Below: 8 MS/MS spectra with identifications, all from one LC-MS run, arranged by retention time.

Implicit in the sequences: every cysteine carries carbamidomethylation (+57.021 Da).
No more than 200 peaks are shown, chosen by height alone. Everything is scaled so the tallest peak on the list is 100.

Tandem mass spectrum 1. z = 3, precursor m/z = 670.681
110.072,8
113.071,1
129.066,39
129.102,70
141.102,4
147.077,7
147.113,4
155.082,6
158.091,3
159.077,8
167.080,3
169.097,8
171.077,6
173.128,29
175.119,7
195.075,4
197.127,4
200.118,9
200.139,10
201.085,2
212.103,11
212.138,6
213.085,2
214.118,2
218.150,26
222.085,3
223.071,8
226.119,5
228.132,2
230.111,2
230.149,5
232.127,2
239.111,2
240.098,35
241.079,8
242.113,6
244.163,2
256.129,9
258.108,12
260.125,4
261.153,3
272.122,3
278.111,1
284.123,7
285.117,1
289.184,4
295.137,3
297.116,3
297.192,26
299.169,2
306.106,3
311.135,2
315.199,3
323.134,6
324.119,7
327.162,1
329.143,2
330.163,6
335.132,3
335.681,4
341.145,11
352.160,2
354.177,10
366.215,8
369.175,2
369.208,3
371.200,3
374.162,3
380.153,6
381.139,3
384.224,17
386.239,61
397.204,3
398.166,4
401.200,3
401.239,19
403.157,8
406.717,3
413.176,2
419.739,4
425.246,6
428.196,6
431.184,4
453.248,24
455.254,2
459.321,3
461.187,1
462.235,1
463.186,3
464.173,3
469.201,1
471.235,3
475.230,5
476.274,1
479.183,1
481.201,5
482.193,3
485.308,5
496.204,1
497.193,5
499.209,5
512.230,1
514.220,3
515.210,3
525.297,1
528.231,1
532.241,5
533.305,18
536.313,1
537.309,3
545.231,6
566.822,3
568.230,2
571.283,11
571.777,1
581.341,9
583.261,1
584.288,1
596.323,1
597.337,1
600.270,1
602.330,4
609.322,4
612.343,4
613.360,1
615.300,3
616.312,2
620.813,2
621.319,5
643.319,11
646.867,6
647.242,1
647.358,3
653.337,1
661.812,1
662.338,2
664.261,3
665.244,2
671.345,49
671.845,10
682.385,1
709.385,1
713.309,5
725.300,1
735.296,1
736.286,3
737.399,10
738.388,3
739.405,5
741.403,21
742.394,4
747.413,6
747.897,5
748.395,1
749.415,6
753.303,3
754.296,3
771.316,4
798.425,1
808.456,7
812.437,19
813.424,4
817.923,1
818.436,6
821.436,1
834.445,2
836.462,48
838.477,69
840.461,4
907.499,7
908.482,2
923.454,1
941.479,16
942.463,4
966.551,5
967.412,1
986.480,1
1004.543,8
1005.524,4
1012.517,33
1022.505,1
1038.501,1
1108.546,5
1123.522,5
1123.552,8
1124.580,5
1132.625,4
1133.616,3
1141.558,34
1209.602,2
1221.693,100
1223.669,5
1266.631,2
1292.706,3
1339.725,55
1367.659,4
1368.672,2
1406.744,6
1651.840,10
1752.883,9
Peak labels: 218.150 is y2 +KA, 289.184 is y3 +A, 386.239 is y4 +P, 485.308 is y5 +V, 613.360 is y6 +Q, 838.477 is y9 +PGA, 419.739 is y9++, 1221.693 is y13, 646.867 is y14++ +A, 747.413 is y16++ +SN, 258.108 is b2 +EQ, 200.139 is y2-H2O, 817.923 is y18-NH3++, 240.098 is b2-H2O, 241.079 is b2-NH3, 341.145 is b3-H2O, 398.166 is b4-H2O, 499.209 is b5-H2O, 230.111 is a2, 226.119 is int(APG), 242.113 is int(TGT-H2O), 256.129 is int(PGT), 260.125 is int(TGT), 297.192 is int(PAK), 299.169 is int(AQV), 354.177 is int(PGAQ), 384.224 is int(PGTK), 453.248 is int(PGAQV)
Interpretation: EQTGTSNAPGTKPGAQVPAKA, high
Formula: C84H140N26O31
Matched intensity: 31%
Backbone bonds with an ion: 10 of 20
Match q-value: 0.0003
Source protein: V-type proton ATPase subunit H isoform X1 (409055, A0A7M7GF80)
Protein positions: 496-516
Protein's organism: Apis mellifera

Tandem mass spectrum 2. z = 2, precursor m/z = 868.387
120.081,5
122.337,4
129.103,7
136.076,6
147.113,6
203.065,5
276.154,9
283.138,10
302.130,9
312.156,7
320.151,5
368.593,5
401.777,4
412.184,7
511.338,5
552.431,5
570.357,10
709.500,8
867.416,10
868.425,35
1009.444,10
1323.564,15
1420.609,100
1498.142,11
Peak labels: 147.113 is y1 +K, 276.154 is y2 +E, 1009.444 is y8, 1323.564 is y11 +GQE, 1420.609 is y12 +P, 203.065 is b2 +DS, 129.103 is y1-H2O, 283.138 is int(PGQ), 412.184 is int(PGQE), 120.081 is immonium F
Interpretation: DSLPGQEQFDDEVEK, high
Formula: C73H110N18O31
Matched intensity: 58%
Backbone bonds with an ion: 6 of 14
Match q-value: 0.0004
Source protein: Metal transporter CNNM4 isoform X1 (LOC552800, A0A7M7MUZ2)
Protein positions: 850-864
Protein's organism: Apis mellifera

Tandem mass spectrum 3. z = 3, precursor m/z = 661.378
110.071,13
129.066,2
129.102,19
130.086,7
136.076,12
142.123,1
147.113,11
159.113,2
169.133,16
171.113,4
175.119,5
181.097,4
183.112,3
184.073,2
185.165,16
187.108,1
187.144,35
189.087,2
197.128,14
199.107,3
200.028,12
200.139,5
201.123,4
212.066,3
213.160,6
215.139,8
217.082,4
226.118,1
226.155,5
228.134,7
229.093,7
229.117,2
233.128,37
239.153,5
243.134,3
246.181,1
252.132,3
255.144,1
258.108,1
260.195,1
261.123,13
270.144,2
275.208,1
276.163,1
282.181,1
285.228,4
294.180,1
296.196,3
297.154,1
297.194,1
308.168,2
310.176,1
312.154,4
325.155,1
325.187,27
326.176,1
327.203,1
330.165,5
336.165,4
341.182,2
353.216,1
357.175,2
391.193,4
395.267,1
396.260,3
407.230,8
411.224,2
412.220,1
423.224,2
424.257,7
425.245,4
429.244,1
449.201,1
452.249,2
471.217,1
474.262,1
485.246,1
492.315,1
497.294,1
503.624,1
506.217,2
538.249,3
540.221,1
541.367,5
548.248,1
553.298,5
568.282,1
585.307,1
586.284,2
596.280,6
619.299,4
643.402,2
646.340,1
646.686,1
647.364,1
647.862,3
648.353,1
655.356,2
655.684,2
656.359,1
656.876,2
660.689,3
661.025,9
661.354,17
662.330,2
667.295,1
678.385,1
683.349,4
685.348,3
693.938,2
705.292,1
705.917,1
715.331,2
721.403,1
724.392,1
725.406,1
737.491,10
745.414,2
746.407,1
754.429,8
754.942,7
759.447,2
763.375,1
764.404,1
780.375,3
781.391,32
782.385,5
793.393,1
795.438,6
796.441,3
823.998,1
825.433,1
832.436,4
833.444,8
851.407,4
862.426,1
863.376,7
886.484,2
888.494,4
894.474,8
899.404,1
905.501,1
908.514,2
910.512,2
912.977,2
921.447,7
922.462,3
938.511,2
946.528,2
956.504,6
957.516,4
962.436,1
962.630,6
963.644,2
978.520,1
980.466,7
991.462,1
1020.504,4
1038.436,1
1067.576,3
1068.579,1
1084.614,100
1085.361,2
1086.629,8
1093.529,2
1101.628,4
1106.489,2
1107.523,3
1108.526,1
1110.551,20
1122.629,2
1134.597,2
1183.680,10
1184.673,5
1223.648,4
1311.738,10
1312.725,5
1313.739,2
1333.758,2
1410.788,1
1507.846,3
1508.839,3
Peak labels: 147.113 is y1 +K, 310.176 is y2 +Y, 407.230 is y3 +P, 759.447 is y6 +RPV, 888.494 is y7 +E, 1084.614 is y9 +PV, 1183.680 is y10 +V, 1311.738 is y11 +Q, 1410.788 is y12 +V, 705.917 is y12++, 1507.846 is y13 +P, 754.429 is y13++, 215.139 is b2 +TI, 1223.648 is b11, 129.102 is y1-H2O, 130.086 is y1-NH3, 1067.576 is y9-NH3, 647.364 is y11-H2O++, 647.862 is y11-NH3++, 745.414 is y13-H2O++, 197.128 is b2-H2O, 294.180 is b3-H2O, 978.520 is b9-NH3, 187.144 is a2, 296.196 is int(VPV), 325.187 is int(PVQ), 327.203 is int(VQV), 424.257 is int(PVQV), 136.076 is immonium Y, 1068.579 is y9-NH3 13C, 1184.673 is y10 13C, 1508.839 is y13 13C
Interpretation: TIPYPVQVPVERPVPYK, very high
Formula: C95H148N22O24
Matched intensity: 36%
Backbone bonds with an ion: 11 of 16
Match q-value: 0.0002
Source protein: Repetitive proline-rich cell wall protein 2-like (LOC102655762, A0A7M7IRN7)
Protein positions: 166-182
Protein's organism: Apis mellifera

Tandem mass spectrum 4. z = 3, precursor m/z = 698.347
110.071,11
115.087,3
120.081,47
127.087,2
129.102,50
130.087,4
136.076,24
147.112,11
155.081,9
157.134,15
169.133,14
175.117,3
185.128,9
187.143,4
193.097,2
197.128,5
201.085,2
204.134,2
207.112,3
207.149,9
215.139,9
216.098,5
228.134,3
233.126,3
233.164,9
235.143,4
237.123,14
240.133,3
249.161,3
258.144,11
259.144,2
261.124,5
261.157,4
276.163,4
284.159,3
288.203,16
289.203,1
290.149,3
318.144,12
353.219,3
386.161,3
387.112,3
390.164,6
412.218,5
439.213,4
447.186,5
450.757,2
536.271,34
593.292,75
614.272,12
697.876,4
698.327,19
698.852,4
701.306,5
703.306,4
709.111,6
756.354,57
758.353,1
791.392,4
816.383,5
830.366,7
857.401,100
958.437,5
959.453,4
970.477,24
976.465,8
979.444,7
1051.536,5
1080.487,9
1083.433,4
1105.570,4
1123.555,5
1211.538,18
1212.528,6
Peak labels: 147.112 is y1 +K, 439.213 is y3 +YE, 536.271 is y4 +P, 593.292 is y5 +G, 756.354 is y6 +Y, 857.401 is y7 +T, 970.477 is y8 +I, 976.465 is b9, 1123.555 is b10 +F, 129.102 is y1-H2O, 130.087 is y1-NH3, 258.144 is y2-H2O, 259.144 is b2-NH3, 228.134 is b4-NH3++, 959.453 is b9-NH3, 127.087 is int(GP-CO), 155.081 is int(GP), 169.133 is int(PV-CO), 187.143 is int(IT-CO), 197.128 is int(PV), 215.139 is int(IT), 216.098 is int(SQ), 233.126 is int(PY-CO), 233.164 is int(FI-CO), 261.124 is int(PY), 261.157 is int(FI), 284.159 is int(PVS), 318.144 is int(YGP), 390.164 is int(PYE), 412.218 is int(PVSQ), 447.186 is int(GPYE), 614.272 is int(PVSQSD), 120.081 is immonium F, 136.076 is immonium Y
Interpretation: FKPVSQSDSFITYGPYEK, high
Formula: C98H141N21O30
Matched intensity: 71%
Backbone bonds with an ion: 8 of 17
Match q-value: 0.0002
Source protein: Dolichyl-diphosphooligosaccharide--protein glycosyltransferase subunit 1 (Rpn1, A0A7M6UGK8)
Protein positions: 187-204
Protein's organism: Apis mellifera

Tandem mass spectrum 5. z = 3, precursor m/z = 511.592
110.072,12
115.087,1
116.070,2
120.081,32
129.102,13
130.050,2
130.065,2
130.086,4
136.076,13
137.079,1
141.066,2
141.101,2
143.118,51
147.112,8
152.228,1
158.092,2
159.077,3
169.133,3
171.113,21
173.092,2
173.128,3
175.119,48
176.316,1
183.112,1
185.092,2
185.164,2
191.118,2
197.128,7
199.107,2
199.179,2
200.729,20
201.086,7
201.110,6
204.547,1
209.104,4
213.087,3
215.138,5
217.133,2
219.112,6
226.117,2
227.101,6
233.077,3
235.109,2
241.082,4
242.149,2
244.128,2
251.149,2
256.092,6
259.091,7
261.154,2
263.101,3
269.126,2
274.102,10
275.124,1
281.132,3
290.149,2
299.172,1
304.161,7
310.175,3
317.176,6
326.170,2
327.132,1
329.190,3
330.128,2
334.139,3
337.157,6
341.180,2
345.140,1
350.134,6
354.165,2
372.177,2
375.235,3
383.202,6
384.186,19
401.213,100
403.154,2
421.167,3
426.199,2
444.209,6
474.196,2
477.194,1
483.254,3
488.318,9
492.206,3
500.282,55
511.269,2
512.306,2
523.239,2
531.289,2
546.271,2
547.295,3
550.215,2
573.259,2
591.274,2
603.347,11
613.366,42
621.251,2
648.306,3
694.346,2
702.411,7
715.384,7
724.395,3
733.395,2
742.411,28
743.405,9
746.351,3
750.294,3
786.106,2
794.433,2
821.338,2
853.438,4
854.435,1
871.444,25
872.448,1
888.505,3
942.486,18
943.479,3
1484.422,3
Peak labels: 175.119 is y1 +R, 304.161 is y2 +E, 401.213 is y3 +P, 201.110 is y3++, 500.282 is y4 +V, 613.366 is y5 +I, 742.411 is y6 +E, 871.444 is y7 +E, 942.486 is y8 +A, 171.113 is b2 +AV, 242.149 is b3 +A, 444.209 is b5 +SD, 591.274 is b6 +F, 158.092 is y1-NH3, 383.202 is y3-H2O, 384.186 is y3-NH3, 483.254 is y4-NH3, 724.395 is y6-H2O, 853.438 is y7-H2O, 426.199 is b5-H2O, 143.118 is a2, 141.066 is int(AS-H2O), 159.077 is int(AS), 173.092 is int(AE-CO), 191.118 is int(FA-CO), 199.107 is int(PE-CO), 201.086 is int(AE), 219.112 is int(FA), 227.101 is int(PE), 235.109 is int(DF-CO), 241.082 is int(EE-H2O), 256.092 is int(ASD-H2O), 259.091 is int(EE), 263.101 is int(DF), 274.102 is int(ASD), 326.170 is int(VPE), 330.128 is int(AEE), 334.139 is int(DFA), 350.134 is int(SDF), 354.165 is int(EEI-H2O), 372.177 is int(EEI), 477.194 is int(FAEE), 120.081 is immonium F, 854.435 is y7-H2O 13C, 872.448 is y7 13C
Interpretation: AVASDFAEEIVPER, very high
Formula: C67H105N17O24
Matched intensity: 68%
Backbone bonds with an ion: 11 of 13
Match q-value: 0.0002
Source protein: Uncharacterized protein LOC113218812 isoform X1 (LOC113218812, A0A7M7L734)
Protein positions: 212-225
Protein's organism: Apis mellifera
Likely interfering peptide: VPVHNVSVVDLTVR, 3+, precursor 511.96. Ions: 197.128 is b2, 375.235 is y3, 488.318 is y4, 547.295 is b5, 603.347 is y5, 702.411 is y6, 733.395 is b7

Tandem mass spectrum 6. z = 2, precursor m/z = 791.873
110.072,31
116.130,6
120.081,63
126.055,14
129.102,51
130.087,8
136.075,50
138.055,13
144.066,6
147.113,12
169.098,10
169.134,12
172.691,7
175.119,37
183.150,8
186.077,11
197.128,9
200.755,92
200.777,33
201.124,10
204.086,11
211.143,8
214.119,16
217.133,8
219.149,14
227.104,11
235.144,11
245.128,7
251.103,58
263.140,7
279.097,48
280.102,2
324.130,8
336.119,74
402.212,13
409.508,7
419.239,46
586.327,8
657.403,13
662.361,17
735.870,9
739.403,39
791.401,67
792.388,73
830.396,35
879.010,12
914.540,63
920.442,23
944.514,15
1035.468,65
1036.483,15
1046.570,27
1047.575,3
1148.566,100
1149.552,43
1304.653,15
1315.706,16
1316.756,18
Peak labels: 175.119 is y1 +R, 419.239 is y3 +PF, 662.361 is y6 +SGV, 920.442 is y8 +EE, 1035.468 is y9 +D, 1148.566 is y10 +L, 1304.653 is y12 +GV, 279.097 is b2 +DY, 336.119 is b3 +G, 402.212 is y3-NH3, 251.103 is a2, 169.134 is int(VP-CO), 197.128 is int(VP), 217.133 is int(PF-CO), 245.128 is int(PF), 120.081 is immonium F, 136.075 is immonium Y, 280.102 is b2 13C
Interpretation: DYGVLDEESGVPFR, very high
Formula: C70H103N17O25
Matched intensity: 43%
Backbone bonds with an ion: 8 of 13
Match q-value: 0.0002
Source protein: thioredoxin-dependent peroxiredoxin (LOC409954, A0A7M7G8Z8)
Protein positions: 111-124
Protein's organism: Apis mellifera

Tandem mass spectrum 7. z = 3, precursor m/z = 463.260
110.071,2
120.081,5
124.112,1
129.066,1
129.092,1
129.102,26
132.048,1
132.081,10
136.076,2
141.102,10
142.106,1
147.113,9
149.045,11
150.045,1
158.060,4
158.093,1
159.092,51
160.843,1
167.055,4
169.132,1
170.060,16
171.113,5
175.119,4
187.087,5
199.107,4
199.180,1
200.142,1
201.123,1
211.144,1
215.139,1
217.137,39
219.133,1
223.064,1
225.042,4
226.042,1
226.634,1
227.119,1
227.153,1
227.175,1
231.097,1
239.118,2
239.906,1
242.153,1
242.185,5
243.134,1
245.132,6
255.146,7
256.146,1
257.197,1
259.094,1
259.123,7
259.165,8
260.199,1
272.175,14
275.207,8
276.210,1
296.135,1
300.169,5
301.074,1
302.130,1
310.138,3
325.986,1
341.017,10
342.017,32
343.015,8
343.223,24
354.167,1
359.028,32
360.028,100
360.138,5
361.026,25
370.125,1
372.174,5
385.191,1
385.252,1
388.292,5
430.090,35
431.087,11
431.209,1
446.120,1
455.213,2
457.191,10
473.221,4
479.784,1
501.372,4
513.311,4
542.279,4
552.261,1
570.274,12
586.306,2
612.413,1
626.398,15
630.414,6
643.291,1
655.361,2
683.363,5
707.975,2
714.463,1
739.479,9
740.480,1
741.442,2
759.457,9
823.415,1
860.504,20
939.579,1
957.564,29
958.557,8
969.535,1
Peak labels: 147.113 is y1 +K, 275.207 is y2 +K, 388.292 is y3 +L, 501.372 is y4 +L, 630.414 is y5 +E, 759.457 is y6 +E, 860.504 is y7 +T, 957.564 is y8 +P, 245.132 is b2 +ML, 431.209 is b3 +W, 129.102 is y1-H2O, 257.197 is y2-H2O, 612.413 is y5-H2O, 741.442 is y6-H2O, 227.119 is b2-H2O, 217.137 is a2, 354.167 is int(EEL-H2O), 360.138 is int(TEE), 372.174 is int(EEL), 457.191 is int(PTEE), 473.221 is int(TEEL), 570.274 is int(PTEEL), 683.363 is int(PTEELL), 159.092 is immonium W, 276.210 is y2 13C
Interpretation: MLWPTEELLKK, very high
Formula: C65H106N14O17S
Matched intensity: 34%
Backbone bonds with an ion: 9 of 10
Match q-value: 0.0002
Source protein: Nucleoside diphosphate kinase (LOC409861, A0A7M7R7J6)
Protein positions: 58-68
Protein's organism: Apis mellifera

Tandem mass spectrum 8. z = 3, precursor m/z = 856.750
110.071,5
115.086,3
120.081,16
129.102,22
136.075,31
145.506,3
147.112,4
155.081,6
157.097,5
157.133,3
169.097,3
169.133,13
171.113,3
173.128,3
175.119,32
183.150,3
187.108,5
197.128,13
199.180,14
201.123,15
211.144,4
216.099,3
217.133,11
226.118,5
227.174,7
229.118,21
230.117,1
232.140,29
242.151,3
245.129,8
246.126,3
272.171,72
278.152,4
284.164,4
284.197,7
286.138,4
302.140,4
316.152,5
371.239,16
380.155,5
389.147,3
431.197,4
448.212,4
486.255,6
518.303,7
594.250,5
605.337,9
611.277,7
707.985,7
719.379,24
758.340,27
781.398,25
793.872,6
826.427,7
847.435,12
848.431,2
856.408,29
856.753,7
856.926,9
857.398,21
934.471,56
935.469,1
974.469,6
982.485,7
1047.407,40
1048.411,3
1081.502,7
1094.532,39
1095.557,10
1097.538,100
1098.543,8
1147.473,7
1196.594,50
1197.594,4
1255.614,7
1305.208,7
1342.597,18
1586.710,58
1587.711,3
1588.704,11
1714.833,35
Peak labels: 175.119 is y1 +R, 232.140 is y2 +G, 448.212 is y4 +TD, 611.277 is y5 +Y, 758.340 is y6 +F, 1047.407 is y8 +CE, 1342.597 is y11 +PVV, 1586.710 is y13 +PF, 793.872 is y13++, 1714.833 is y14 +K, 229.118 is b2 +ID, 431.197 is y4-NH3, 216.099 is y4-NH3++, 594.250 is y5-NH3, 982.485 is y17-H2O++, 201.123 is a2, 856.753 is parent+++, 389.147 is int(VCE), 120.081 is immonium F, 136.075 is immonium Y, 1048.411 is y8 13C, 1587.711 is y13 13C
Interpretation: IDVDGSGPLKPFPVVCEFYTDGR, high
Formula: C116H174N28O36S
Matched intensity: 34%
Backbone bonds with an ion: 10 of 22
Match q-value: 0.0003
Source protein: Neurexin-4 isoform X1 (LOC551807, A0A7M7MMK6)
Protein positions: 584-606
Protein's organism: Apis mellifera
Likely interfering peptide: IDSLGLGSTLDSNVVYSQNSFVPR, 3+, precursor 856.77. Ions: 272.171 is y2, 316.152 is b3, 371.239 is y3, 486.255 is b5, 518.303 is y4, 605.337 is y5, 719.379 is y6, 847.435 is y7, 934.471 is y8, 1097.538 is y9, 1196.594 is y10

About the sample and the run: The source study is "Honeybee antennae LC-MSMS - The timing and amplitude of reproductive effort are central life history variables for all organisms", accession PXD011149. Organism(s): Apis mellifera. Protein cleavage by trypsin. Tandem mass spectra were obtained on Q Exactive.